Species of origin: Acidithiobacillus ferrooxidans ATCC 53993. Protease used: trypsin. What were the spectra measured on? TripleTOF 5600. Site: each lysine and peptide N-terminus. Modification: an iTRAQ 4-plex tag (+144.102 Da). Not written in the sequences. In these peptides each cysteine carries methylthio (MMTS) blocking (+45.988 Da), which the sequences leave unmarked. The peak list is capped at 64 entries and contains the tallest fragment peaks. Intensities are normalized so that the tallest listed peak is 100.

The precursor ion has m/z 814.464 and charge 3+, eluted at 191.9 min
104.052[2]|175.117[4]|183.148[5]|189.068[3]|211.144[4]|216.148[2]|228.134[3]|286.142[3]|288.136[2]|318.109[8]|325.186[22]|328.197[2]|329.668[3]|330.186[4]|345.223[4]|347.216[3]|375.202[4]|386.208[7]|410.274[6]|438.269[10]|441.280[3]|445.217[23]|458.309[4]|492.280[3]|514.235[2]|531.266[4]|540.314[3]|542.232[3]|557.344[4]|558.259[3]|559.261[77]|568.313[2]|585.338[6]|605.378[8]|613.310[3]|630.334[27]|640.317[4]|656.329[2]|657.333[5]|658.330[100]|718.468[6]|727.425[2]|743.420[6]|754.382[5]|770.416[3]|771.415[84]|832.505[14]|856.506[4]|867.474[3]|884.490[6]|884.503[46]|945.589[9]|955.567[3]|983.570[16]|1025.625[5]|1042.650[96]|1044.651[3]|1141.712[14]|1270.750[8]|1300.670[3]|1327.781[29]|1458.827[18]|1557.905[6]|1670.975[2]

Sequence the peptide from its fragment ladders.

Precursor m/z 814.464, charge 3+, neutral mass 2440.370 Da.

y ions in order from the C-terminus, measured from water plus a proton (19.018):
y1 175.117: +156.099 = R
y3 345.223: +170.106 = maybe A + V, or G + L/I; order not shown
y4 458.309: +113.086 = L/I
y5 605.378: +147.069 = F
y6 718.468: +113.090 = L/I
y7 832.505: +114.037 = N
y8 945.589: +113.084 = L/I
y9 1042.650: +97.061 = P
y10 1141.712: +99.062 = V
y11 1270.750: +129.038 = E
y12 1327.781: +57.031 = G
y13 1458.827: +131.046 = M
y14 1557.905: +99.078 = V
y15 1670.975: +113.070 = L/I
Spacing between the final y ion and MH+: 770.40 = a stretch that the mass alone does not identify

b ladder, read from the N-terminal end, beginning with a proton (1.007):
b1 216.148: +215.141 = A with the terminal +144.10
b(n) 330.186: +114.038 = maybe N, or G + G
b(n) 445.217: +115.031 = D
b(n) 559.261: +114.044 = N
b(n) 658.330: +99.069 = V
b(n) 771.415: +113.085 = L/I
b(n) 884.490: +113.075 = L/I
b(n) 983.570: +99.080 = V
b(n) 1300.670: +317.100 = maybe M + W; order not shown

That gives A(114.038 Da)DNVLLVMGEVPLNLFL(170.106 Da)R; these steps do not settle the rest. L = Leu or Ile.

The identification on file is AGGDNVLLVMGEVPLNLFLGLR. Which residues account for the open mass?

GG weighs 114.043, for the gap of 114.038.
GL weighs 170.106, for the gap of 170.106.
The peptide's calculated mass is 2440.363 Da.

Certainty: almost certain, 99%
Fragment annotation: 658.330 = b6; 1042.650 = y9; 771.415 = b7; 559.261 = b5; 1327.781 = y12; 630.334 = a6; 445.217 = b4; 325.186 = internal PLN; 1458.827 = y13; 983.570 = b9; 1141.712 = y10; 832.505 = y7; 945.589 = y8; 1270.750 = y11; 605.378 = y5; 884.490 = b8; 743.420 = a7; 1557.905 = y14; 718.468 = y6; 585.338 = internal PLNLF; 1025.625 = y9-NH3; 754.382 = b7-NH3; 345.223 = y3; 458.309 = y4; 375.202 = internal NLF; 531.266 = a5; 211.144 = internal PL; 175.117 = y1; 856.506 = a8; 640.317 = b6-H2O; 330.186 = b3; 542.232 = b5-NH3; 1300.670 = b12; 228.134 = internal LN; 955.567 = a9; 441.280 = y4-NH3; 867.474 = b8-NH3; 189.068 = internal MG; 286.142 = internal GEV; 104.052 = imm M; 288.136 = internal VMG; 216.148 = b1; 1670.975 = y15; 328.197 = y3-NH3